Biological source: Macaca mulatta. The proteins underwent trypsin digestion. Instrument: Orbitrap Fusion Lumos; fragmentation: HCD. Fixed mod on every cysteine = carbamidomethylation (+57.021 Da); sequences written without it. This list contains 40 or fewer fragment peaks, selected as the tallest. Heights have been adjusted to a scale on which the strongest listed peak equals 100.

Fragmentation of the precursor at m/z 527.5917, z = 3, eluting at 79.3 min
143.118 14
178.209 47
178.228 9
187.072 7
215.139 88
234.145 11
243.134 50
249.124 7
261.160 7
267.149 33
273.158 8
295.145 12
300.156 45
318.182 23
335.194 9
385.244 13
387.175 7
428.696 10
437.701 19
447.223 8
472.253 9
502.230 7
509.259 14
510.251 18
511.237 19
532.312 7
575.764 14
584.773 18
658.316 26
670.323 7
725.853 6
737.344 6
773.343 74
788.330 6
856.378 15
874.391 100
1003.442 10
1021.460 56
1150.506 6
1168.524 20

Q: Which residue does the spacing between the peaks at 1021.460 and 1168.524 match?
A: The spacing comes out at 147.064. That corresponds to phenylalanine (F), residue mass 147.068.

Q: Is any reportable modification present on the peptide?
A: Yes, it is modified: deamidation on N8.

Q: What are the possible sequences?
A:
* LEGLFFTN[+0.9840]GEHTSK, high, 99%

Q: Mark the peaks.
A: 187.072 = int. EG, 215.139 = a2, 234.145 = y2, 243.134 = b2, 249.124 = int. FT, 261.160 = int. LF, 267.149 = int. FF-CO, 295.145 = int. FF, 300.156 = b3, 318.182 = int. GLF, 335.194 = y3, 387.175 = y7^2, 428.696 = y8-H2O^2, 437.701 = y8^2, 447.223 = int. EGLF, 472.253 = y4, 502.230 = y9-H2O^2, 511.237 = y9^2, 575.764 = y10-H2O^2, 584.773 = y10^2, 658.316 = y6, 773.343 = y7, 856.378 = y8-H2O, 874.391 = y8, 1003.442 = y9-H2O, 1021.460 = y9, 1168.524 = y10